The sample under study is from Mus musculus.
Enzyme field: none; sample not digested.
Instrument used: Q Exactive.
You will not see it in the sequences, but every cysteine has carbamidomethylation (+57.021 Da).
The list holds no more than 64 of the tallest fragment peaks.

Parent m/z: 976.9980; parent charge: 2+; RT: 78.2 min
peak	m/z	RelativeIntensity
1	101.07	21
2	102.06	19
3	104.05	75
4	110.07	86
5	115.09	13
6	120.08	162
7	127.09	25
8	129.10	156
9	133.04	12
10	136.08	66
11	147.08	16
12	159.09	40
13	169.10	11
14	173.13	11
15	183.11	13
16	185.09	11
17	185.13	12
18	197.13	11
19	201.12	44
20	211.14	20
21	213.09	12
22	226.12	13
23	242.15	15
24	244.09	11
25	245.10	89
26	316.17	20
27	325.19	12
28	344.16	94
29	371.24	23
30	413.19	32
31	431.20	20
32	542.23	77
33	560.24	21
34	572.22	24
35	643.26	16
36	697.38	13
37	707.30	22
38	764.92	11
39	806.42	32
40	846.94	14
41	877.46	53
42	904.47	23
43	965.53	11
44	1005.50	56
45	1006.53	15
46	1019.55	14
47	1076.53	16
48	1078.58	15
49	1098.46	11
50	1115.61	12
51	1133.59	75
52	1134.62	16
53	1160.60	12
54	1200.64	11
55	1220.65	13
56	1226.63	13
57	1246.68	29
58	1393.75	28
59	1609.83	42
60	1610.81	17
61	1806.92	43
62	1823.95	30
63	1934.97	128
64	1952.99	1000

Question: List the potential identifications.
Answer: (+42.01)-AMVSEFLKQARFLENQ
Confidence: 99%
Close rivals: -

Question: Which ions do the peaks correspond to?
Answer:
imm. Q 101.07
imm. E 102.06
imm. M 104.05
imm. F 120.08
y1 147.08
y2-NH3 244.09
b2 245.10
a3 316.17
b3 344.16
b4-H2O 413.19
b4 431.20
b5-H2O 542.23
b5 560.24
y11++ 697.38
b6 707.30
y6 806.42
b14++ 846.94
y7 877.46
y8 1005.50
b9 1076.53
y9-H2O 1115.61
y9 1133.59
y10 1246.68
y11 1393.75
y13 1609.83
b15 1806.92
prec 1952.99

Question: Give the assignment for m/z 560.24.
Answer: Identity of m/z 560.24: b5 - the first 5 residues (AMVSE), charge 1+.

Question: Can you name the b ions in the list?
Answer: b2, b3, b4, b5, b6, b9, b14 and b15.

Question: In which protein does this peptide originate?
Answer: Annexin A1 (Anxa1, P10107), residues 2 to 17.

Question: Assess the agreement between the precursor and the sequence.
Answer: The calculated value is m/z 976.9986, and the resulting error is -0.6 ppm.